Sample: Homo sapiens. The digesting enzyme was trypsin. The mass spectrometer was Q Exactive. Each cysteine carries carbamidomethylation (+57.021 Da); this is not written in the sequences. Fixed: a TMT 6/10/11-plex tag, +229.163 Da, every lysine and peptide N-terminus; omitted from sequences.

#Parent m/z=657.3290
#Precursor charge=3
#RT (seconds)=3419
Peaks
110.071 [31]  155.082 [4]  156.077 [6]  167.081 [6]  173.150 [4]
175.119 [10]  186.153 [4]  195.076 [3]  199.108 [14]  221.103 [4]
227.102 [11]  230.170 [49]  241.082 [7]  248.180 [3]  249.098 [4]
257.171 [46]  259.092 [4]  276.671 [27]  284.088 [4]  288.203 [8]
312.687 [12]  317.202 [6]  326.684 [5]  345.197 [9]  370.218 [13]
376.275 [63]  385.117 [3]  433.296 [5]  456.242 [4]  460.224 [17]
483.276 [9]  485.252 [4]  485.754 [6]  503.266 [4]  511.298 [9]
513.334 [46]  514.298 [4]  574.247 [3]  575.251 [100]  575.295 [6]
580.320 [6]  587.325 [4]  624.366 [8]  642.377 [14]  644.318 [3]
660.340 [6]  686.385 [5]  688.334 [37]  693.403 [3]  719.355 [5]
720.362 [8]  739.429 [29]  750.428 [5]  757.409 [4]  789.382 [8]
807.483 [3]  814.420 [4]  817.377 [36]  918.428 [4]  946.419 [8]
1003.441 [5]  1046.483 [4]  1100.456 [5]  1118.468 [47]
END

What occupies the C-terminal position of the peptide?
Lysine, i.e. K.

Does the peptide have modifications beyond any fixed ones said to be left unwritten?
Modifications to report: none.

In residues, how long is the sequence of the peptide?
13 amino acid residues.

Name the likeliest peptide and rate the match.
DDDIEEGDLPEHK
Estimated confidence: near certain, 99%

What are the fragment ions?
y1+	376.275
y2+	513.334
y2++	257.171
y3+	642.377
y4+	739.429
y4++	370.218
b1+	345.197
b2+	460.224
b3+	575.251
b4+	688.334
b5+	817.377
b6+	946.419
b7+	1003.441
b8+	1118.468
y3-H2O+	624.366
y3-H2O++	312.687
b8-H2O+	1100.456
a1+	317.202
a4+	660.340
a5+	789.382
a6+	918.428
internal PE-CO	199.108
internal PE	227.102
internal EE-H2O	241.082
internal EE	259.092
imm H	110.071
cleaved tag	230.170

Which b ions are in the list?
b1, b2, b3, b4, b5, b6, b7 and b8.

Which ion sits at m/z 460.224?
Identity of m/z 460.224: b2+ - the first 2 residues (DD), charge 1+.

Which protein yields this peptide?
LRP chaperone MESD (MESD, Q14696), residues 73 to 85.

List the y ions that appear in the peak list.
y1, y2, y3 and y4.